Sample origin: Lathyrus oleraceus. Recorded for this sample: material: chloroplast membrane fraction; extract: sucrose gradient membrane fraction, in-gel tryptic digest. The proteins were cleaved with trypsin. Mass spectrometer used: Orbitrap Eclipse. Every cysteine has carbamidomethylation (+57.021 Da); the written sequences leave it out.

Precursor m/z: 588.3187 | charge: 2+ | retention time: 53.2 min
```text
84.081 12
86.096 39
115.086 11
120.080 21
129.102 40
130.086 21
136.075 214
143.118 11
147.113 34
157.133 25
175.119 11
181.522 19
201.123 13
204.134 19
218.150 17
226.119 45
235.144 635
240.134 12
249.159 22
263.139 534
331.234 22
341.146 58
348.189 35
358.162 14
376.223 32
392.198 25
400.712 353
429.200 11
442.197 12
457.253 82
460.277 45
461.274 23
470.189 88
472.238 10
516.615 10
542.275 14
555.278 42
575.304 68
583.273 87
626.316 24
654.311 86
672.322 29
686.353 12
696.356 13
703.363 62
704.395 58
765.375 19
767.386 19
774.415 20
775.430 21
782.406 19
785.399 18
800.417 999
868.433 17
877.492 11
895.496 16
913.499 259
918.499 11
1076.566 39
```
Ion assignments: 84.081 Imm-K-NH3, 86.096 Imm-L/I, 129.102 y1-H2O, 130.086 y1-NH3, 136.075 Imm-Y, 147.113 y1, 201.123 y2-NH3, 218.150 y2, 226.119 int PQ, 235.144 a2, 263.139 b2, 331.234 y3, 341.146 int PQD, 358.162 int DEL, 376.223 b3, 392.198 y7-NH3 2+, 400.712 y7 2+, 429.200 int DELA, 457.253 y8 2+, 460.277 y4, 470.189 int PQDE, 575.304 y5, 583.273 int PQDEL, 654.311 int PQDELA, 703.363 y6, 782.406 y7-H2O, 800.417 y7, 895.496 y8-H2O, 913.499 y8, 1076.566 y9
Leading candidate: VYLPQDELAK
Posterior probability: 99%
Modifications: none
Theoretical neutral mass: 1174.6234 Da
Mass error: -0.5 ppm
Bonds covered: 9 of 9
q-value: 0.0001